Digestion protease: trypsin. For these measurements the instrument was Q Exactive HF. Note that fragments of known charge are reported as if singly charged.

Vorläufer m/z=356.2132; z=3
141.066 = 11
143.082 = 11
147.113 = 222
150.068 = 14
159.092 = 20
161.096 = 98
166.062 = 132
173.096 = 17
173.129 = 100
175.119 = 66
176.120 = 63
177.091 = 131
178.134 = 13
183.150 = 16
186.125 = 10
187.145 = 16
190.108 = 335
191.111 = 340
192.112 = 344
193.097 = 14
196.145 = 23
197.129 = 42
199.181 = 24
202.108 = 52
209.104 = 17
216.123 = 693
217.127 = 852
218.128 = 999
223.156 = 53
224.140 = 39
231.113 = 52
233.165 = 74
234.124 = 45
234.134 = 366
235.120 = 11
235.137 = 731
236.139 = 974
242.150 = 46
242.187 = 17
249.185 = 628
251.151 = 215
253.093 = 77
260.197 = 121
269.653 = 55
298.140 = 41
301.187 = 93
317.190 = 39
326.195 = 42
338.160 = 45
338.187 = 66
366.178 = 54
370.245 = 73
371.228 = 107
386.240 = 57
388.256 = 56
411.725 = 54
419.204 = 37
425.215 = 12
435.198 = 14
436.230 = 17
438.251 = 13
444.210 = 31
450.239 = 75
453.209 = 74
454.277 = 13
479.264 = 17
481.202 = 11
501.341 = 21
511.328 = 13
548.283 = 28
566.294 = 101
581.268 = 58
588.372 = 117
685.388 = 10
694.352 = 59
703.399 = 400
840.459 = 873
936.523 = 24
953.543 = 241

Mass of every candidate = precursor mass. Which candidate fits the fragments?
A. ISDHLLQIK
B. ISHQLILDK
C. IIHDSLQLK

(C)
Totals of matched b and y ions: 7 for A, 3 for B and 10 for C.

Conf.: almost certain, 99%
Assignments: 840.459: y7+, 235.137: y6+++, 703.399: y6+, 953.543: y8+, 147.113: y1+, 260.197: y2+, 588.372: y5+, 371.228: y3-NH3+, 566.294: b5+, 453.209: int. IHDS, 370.245: y3-H2O+, 388.256: y3+, 366.178: int. IHD, 411.725: y7-H2O++, 444.210: int. DSLQ, 548.283: b5-H2O+, 936.523: y8-NH3+, 199.181: a2+, 501.341: y4+, 479.264: b4+, 242.187: y2-H2O+, 685.388: y6-H2O+